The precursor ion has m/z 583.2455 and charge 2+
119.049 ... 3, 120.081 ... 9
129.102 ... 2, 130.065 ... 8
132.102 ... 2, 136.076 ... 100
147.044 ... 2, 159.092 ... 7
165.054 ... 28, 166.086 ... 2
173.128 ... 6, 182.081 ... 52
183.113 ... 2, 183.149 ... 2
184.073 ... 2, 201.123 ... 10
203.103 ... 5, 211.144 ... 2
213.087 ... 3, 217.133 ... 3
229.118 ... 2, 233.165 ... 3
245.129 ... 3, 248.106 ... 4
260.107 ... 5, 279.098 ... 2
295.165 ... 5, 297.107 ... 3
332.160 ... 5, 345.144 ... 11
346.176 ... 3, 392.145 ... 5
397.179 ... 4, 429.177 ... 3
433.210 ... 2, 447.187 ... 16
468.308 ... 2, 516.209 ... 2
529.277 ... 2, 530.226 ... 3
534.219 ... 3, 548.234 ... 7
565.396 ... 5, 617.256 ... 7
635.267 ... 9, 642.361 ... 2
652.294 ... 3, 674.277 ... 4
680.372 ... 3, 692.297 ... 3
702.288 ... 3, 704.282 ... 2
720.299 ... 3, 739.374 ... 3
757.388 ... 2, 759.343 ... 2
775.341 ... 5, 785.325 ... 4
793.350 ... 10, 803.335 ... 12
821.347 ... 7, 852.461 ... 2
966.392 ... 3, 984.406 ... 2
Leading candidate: TPFSDSWYY [secure]
Modified residues: none; Molecular formula: C57H68N10O17; Backbone bonds with an ion: 6 of 8; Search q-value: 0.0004; Observed mass: 1164.476 Da; Residues the ladder does not order: T1-F3
What each peak is:
182.081 → y1
345.144 → y2
346.176 → b3
433.210 → b4
548.234 → b5
635.267 → b6
821.347 → b7
984.406 → b8
530.226 → b5-H2O
617.256 → b6-H2O
803.335 → b7-H2O
966.392 → b8-H2O
793.350 → a7
217.133 → PF-CO internal
245.129 → PF internal
332.160 → PFS internal
447.187 → PFSD internal
534.219 → PFSDS internal
720.299 → PFSDSW internal
120.081 → immonium F
136.076 → immonium Y
159.092 → immonium W

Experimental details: Source species: Homo sapiens. These are peptides measured without any protease digest. Instrument: Orbitrap Fusion Lumos (fragmentation by HCD).